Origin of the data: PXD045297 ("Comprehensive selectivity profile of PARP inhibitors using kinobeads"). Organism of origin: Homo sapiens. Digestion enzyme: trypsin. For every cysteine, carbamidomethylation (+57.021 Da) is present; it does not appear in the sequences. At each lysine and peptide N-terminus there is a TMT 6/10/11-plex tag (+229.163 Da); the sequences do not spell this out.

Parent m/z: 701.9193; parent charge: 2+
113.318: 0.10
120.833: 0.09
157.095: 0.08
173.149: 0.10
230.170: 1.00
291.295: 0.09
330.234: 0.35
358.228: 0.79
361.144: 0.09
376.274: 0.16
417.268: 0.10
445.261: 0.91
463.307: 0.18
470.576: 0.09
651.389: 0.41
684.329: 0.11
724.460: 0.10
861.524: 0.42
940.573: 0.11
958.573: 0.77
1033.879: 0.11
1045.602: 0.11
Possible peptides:
#1 QSPPISTSK	0.99
Modified residues: only the fixed ones
From protein: Dual specificity protein kinase TTK (TTK, P33981)
Location: 435-443
Taxon: Homo sapiens
Ions assigned: 230.170 = tag ion, 330.234 = a1, 358.228 = b1, 376.274 = y1, 417.268 = a2, 445.261 = b2, 463.307 = y2, 651.389 = y4, 861.524 = y6, 940.573 = y7-H2O, 958.573 = y7, 1045.602 = y8